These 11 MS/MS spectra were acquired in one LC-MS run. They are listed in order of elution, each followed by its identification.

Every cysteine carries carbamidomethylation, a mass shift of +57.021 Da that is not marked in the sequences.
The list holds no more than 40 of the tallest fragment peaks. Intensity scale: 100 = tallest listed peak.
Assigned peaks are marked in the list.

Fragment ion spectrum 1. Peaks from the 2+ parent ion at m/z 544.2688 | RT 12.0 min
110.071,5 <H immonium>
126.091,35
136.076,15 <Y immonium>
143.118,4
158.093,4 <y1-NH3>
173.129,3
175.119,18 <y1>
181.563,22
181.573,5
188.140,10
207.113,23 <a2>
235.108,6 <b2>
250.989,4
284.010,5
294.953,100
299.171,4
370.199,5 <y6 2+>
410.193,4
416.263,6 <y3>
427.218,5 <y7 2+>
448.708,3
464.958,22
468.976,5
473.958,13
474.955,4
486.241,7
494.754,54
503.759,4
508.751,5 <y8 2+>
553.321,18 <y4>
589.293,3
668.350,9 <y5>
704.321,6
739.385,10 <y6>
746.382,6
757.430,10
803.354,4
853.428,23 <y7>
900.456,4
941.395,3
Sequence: AYNADHQLR
Chance of being right: 99%
Lower-ranked matches: none in contention
Molecular formula: C46H70N16O15
Monoisotopic mass: 1086.5207 Da
Error: +2.2 ppm
Bond coverage: 7 of 8
Protein: DNA repair protein RAD51 (RAD51, P25454)
Stretches of unproven order: Q7-L8

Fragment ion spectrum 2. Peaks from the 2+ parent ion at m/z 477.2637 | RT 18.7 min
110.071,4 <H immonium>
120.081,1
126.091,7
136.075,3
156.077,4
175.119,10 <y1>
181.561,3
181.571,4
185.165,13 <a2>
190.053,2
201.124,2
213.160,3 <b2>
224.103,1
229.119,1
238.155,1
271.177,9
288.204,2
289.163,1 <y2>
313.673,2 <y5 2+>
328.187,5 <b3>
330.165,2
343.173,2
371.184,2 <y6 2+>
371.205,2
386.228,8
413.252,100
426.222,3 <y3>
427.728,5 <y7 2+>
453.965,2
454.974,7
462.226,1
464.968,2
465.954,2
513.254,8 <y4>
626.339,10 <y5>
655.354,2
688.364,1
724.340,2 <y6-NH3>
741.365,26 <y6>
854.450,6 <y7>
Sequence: VLDLSHNR
Chance of being right: 99%
Lower-ranked matches: none in contention
Molecular formula: C40H68N14O13
Monoisotopic mass: 952.5090 Da
Error: +4.0 ppm
Bond coverage: 7 of 7
Protein: CCR4-Not complex 3'-5'-exoribonuclease subunit Ccr4 (CCR4, P31384)
Stretches of unproven order: none

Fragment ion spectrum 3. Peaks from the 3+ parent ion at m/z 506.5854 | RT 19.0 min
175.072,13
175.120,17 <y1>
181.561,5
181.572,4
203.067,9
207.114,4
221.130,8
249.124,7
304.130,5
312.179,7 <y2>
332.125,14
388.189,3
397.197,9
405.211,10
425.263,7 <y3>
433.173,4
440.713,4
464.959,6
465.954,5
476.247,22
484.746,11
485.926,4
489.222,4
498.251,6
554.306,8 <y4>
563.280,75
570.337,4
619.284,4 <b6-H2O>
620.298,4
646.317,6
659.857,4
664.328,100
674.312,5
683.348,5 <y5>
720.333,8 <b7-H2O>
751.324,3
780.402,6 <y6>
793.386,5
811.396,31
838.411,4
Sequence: EGIAHETPEEIHR
Chance of being right: 90%
Lower-ranked matches: none in contention
Molecular formula: C64H100N20O23
Monoisotopic mass: 1516.7270 Da
Error: +4.8 ppm
Bond coverage: 6 of 12
Protein: U3 small nucleolar RNA-associated protein 21 (UTP21, Q06078)
Stretches of unproven order: E1-T7
Another precursor seems to contribute: DSFTSATER/2 at m/z 507.23, with b2 (203.067), y3 (405.211), y4 (476.247), y5 (563.280), y6 (664.328), y7 (811.396)

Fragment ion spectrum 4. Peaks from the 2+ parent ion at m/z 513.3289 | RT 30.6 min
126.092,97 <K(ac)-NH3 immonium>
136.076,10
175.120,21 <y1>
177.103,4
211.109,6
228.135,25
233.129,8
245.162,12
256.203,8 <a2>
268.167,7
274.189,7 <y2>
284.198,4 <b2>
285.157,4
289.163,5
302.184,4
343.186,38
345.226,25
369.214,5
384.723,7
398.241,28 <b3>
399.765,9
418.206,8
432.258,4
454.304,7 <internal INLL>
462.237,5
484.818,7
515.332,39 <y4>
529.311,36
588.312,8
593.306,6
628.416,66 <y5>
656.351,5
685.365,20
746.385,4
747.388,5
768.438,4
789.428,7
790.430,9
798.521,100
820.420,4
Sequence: K[Acetyl]INLLQVR
Chance of being right: 98%
Lower-ranked matches: none in contention
Molecular formula: C46H84N14O12
Monoisotopic mass: 1024.6393 Da
Error: +3.8 ppm
Bond coverage: 5 of 7
Protein: Suppressor of lethality of KEX2 GAS1 double null mutant protein 1 (SKG1, P36169)
Stretches of unproven order: K1-I2, L5-Q6

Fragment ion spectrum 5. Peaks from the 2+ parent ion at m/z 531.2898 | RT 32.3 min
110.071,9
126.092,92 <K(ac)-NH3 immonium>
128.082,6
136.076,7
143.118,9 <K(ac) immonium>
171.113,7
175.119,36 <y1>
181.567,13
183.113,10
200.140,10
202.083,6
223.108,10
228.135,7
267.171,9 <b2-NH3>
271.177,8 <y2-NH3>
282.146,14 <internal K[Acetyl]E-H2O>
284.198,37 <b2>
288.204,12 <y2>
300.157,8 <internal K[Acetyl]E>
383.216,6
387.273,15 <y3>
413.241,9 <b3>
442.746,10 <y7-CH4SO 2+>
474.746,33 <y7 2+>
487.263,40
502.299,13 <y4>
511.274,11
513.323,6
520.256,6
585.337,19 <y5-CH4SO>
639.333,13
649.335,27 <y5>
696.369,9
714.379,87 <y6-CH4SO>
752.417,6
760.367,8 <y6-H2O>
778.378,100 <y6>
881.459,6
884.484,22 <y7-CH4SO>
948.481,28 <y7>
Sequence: LK[Acetyl]EM[Oxidation]DVLR
Chance of being right: 99%
Lower-ranked matches: none in contention
Molecular formula: C45H80N12O15S
Monoisotopic mass: 1060.5587 Da
Error: +6.0 ppm
Bond coverage: 7 of 7
Protein: Protein GCN20 (GCN20, P43535)
Stretches of unproven order: none

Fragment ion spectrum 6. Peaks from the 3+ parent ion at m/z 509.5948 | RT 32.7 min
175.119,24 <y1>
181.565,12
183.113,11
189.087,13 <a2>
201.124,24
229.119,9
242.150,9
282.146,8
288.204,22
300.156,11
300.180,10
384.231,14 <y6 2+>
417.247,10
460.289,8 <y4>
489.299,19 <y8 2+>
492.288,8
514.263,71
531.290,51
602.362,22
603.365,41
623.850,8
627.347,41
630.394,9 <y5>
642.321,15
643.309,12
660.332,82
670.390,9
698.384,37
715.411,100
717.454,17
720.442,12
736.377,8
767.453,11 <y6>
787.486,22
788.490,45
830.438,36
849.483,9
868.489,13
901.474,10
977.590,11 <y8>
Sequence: SEM[Oxidation]GEPIHK[Acetyl]IATR
Chance of being right: 90%
Lower-ranked matches: none in contention
Molecular formula: C64H107N19O22S
Monoisotopic mass: 1525.7559 Da
Error: +4.4 ppm
Bond coverage: 5 of 12
Protein: Fatty acid synthase subunit beta (FAS1, P07149)
Stretches of unproven order: S1-E5, P6-I7, I10-T12

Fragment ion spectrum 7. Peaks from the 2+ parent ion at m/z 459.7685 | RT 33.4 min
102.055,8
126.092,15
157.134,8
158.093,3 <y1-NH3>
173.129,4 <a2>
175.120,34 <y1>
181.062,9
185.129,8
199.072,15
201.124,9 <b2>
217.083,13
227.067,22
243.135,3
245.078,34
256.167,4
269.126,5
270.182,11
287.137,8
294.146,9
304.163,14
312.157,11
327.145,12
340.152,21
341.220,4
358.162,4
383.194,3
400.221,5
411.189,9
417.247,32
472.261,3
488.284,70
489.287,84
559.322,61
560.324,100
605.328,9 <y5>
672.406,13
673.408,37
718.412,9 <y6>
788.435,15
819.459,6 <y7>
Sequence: VTIDTITR
Chance of being right: 90%
Lower-ranked matches: none in contention
Molecular formula: C39H71N11O14
Monoisotopic mass: 917.5182 Da
Error: +4.6 ppm
Bond coverage: 4 of 7
Protein: Putative methyltransferase YMR310C (YMR310C, Q04867)
Stretches of unproven order: D4-T7

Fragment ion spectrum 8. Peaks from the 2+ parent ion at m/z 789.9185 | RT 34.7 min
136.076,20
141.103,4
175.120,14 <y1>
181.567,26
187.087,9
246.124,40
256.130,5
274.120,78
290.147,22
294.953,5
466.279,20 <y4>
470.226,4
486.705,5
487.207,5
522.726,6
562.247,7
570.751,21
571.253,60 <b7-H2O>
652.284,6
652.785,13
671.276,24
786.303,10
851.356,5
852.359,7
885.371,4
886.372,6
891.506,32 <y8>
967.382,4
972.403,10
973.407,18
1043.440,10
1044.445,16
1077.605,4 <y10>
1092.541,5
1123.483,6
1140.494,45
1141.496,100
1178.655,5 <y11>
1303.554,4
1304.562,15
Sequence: ANAGSTSVPTNIPPPR
Chance of being right: 90%
Lower-ranked matches: none in contention
Molecular formula: C67H111N21O23
Monoisotopic mass: 1577.8162 Da
Error: +4.0 ppm
Bond coverage: 5 of 15
Protein: MAP-homologous protein 1 (MHP1, P43638)
Stretches of unproven order: A1-S5, S7-V8, P9-I12

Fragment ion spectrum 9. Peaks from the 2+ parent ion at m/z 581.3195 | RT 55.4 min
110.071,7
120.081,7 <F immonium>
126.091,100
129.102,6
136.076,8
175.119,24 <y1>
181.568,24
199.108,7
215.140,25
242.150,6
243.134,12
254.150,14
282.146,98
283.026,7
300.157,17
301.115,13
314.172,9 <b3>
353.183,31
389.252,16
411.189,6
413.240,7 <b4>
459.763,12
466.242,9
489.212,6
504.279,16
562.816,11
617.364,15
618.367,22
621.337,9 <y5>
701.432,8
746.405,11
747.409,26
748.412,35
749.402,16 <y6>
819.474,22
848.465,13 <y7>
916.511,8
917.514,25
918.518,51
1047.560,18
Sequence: VDVVQEGLFR
Chance of being right: 90%
Lower-ranked matches: none in contention
Molecular formula: C52H84N14O16
Monoisotopic mass: 1160.6190 Da
Error: +4.7 ppm
Bond coverage: 4 of 9
Protein: Arginine metabolism regulation protein II (ARG81, P05085)
Stretches of unproven order: V1-V3, E6-F9

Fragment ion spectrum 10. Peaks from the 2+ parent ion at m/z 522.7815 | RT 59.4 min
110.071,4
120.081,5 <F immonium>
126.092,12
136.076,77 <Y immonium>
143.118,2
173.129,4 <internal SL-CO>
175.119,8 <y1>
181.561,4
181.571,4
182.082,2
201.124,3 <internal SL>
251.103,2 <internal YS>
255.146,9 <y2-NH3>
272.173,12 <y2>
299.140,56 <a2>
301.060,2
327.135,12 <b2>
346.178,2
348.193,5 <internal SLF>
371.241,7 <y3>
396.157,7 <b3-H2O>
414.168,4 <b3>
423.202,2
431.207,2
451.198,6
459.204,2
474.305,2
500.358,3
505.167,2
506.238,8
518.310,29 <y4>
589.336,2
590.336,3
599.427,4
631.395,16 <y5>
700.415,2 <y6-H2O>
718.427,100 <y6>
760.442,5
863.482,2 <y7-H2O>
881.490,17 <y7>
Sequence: YYSLFVPR
Chance of being right: 99%
Lower-ranked matches: none in contention
Molecular formula: C52H73N11O12
Monoisotopic mass: 1043.5440 Da
Error: +4.2 ppm
Bond coverage: 7 of 7
Protein: Protein FMP27, mitochondrial (FMP27, Q06179)
Stretches of unproven order: none

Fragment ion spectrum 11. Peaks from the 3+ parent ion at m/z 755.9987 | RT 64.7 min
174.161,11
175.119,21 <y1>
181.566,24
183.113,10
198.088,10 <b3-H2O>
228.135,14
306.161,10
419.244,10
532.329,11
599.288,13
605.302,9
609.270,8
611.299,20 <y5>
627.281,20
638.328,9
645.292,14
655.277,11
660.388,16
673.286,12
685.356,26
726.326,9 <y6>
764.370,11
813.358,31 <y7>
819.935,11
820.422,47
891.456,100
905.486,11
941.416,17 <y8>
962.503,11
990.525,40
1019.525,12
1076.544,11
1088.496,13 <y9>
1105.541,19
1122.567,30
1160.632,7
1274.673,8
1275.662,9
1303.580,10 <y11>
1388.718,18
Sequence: GSAFSPDDSVSQFQSDGFMTR
Chance of being right: 90%
Lower-ranked matches: none in contention
Molecular formula: C96H140N26O36S
Monoisotopic mass: 2264.9644 Da
Error: +4.3 ppm
Bond coverage: 7 of 20
Protein: Vacuolar amino acid transporter 1 (AVT1, P47082)
Stretches of unproven order: G1-V10, S11-Q12, G17-T20

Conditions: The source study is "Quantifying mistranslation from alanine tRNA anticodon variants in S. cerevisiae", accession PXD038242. This sample is of Saccharomyces cerevisiae origin. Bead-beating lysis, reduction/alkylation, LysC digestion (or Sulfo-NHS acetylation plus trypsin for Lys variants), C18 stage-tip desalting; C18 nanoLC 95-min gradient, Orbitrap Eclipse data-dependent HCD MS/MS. The sample: material: cells; medium: medium lacking leucine and uracil. The protease used was trypsin. Instrument: Orbitrap Eclipse (fragmentation by HCD).